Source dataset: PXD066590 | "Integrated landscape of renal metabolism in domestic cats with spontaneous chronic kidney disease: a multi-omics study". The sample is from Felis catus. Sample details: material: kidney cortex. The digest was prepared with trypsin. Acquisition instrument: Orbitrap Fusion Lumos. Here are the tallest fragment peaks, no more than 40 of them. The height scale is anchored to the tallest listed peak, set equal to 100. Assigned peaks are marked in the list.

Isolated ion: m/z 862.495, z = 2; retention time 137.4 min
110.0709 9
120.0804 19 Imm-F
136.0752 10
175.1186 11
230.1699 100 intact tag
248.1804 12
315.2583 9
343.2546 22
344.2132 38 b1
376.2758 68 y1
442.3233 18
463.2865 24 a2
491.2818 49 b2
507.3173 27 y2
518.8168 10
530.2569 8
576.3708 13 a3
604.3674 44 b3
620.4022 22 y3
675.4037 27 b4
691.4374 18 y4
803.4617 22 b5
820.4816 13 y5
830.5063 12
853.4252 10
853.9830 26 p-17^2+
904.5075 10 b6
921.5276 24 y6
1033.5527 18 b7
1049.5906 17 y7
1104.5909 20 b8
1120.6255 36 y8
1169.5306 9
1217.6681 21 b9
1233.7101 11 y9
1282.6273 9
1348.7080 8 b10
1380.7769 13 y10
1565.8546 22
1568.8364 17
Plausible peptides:
* [+229.1629]-NFLAQTEALMK[+229.1629] [0.99]
Mods: a TMT 6/10/11-plex tag on the N-terminus and a TMT 6/10/11-plex tag on K11
Chemical formula: C72[13C]8H132N16[15N]2O21S
Calculated monoisotopic mass: 1722.9744 Da
Share of listed intensity explained: 79%
Bond coverage: 10 of 10
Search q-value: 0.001
Protein: Glucose-6-phosphate isomerase (GPI, A0ABI7XMM7)
Protein's organism: Felis catus
Precursor neutral mass: 1722.975 Da
Order taken from the database: none